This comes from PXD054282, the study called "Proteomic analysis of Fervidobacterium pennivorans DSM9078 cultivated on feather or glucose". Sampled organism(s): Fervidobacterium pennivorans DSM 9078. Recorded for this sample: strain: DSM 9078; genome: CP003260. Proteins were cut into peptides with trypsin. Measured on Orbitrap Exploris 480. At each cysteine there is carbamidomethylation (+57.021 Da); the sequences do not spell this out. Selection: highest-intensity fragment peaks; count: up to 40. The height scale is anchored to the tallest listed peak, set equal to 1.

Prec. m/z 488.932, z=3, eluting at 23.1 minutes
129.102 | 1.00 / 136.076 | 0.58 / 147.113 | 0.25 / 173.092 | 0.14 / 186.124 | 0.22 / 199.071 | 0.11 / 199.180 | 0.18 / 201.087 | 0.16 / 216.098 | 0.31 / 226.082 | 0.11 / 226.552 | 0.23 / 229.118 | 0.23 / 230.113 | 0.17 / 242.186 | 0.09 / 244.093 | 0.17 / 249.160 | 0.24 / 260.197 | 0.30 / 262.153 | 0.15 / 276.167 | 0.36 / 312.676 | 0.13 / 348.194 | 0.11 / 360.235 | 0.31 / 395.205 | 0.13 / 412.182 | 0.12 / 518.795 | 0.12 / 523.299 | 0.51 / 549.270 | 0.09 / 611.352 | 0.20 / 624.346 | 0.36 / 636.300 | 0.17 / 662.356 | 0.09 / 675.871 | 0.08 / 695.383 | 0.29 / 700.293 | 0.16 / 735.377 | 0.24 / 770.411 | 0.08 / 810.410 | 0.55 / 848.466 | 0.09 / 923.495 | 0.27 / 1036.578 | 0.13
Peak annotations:
  147.113 y1
  360.235 y3
  523.299 y4
  262.153 y4²⁺
  624.346 y5
  312.676 y5²⁺
  695.383 y6
  348.194 y6²⁺
  810.410 y7
  923.495 y8
  1036.578 y9
  518.795 y9²⁺
  611.352 y11²⁺
  675.871 y12²⁺
  244.093 b2
  770.411 b7
  129.102 y1-H2O
  226.082 b2-H2O
  412.182 b4-NH3
  216.098 a2
  173.092 internal AT
  186.124 internal GK
  229.118 internal ID
  242.186 internal KL
  136.076 Imm-Y
Hits: {"NEGKLIDATYGRK": 0.99}
PTMs: none
Monoisotopic mass: 1463.7732 Da
Share of listed intensity explained: 71%
Source protein: Putative regulatory protein Ferpe_1962 (Ferpe_1962, H9UER7)
Protein positions: 38-50
Observed mass: 1463.774 Da
Order not shown by the fragments: G3-K4, G11-R12